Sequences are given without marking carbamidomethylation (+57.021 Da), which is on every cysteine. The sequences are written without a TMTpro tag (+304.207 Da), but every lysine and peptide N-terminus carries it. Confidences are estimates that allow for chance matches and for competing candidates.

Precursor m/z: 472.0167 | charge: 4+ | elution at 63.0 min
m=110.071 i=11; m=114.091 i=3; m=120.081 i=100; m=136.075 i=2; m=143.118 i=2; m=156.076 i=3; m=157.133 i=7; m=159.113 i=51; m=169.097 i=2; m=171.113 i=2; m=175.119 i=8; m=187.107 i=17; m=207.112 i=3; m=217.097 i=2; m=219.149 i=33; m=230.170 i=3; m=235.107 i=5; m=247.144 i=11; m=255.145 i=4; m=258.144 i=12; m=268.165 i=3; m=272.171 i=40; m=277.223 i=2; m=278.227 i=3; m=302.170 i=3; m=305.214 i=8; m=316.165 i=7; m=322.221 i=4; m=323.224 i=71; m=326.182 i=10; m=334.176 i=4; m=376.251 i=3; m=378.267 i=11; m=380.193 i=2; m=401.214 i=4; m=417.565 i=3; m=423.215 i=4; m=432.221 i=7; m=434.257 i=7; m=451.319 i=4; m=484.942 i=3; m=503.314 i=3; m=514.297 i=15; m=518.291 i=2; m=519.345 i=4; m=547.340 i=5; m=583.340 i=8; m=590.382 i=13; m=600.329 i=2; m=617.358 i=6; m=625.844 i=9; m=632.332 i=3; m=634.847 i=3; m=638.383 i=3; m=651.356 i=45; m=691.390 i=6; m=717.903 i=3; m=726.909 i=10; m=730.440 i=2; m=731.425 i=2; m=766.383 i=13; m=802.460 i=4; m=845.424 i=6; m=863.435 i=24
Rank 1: VFSVAITPDHLEPR
Confidence: confident, 99%
Molecular formula: C80[13C]7H138N20[15N]2O24; Monoisotopic mass: 1884.0430 Da; Mass error: -2.8 ppm; Matched intensity: 61%; Cleavages seen: 8 of 13; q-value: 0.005; Precursor neutral mass: 1884.038 Da; Residues the ladder does not order: V1-S3, V4-T7
Interpreted peaks:
120.081  imm F
159.113  SV-CO internal
651.356  y5
272.171  y2
863.435  y7
187.107  SV internal
514.297  y4
766.383  y6
258.144  SVA internal
110.071  imm H
326.182  y5^2+
305.214  tag ion
175.119  y1
316.165  FSV-H2O internal
432.221  y7^2+
845.424  y7-H2O
235.107  FS internal
423.215  y7-H2O^2+
334.176  FSV internal
255.145  y2-NH3
401.214  y3
207.112  FS-CO internal
638.383  b3
171.113  VA internal
217.097  FS-H2O internal
143.118  VA-CO internal
380.193  HLE internal
169.097  SV-H2O internal

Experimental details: The biological material was derived from Homo sapiens. The enzyme used for digestion was trypsin. MS/MS on Orbitrap Exploris 480, fragmentation by HCD.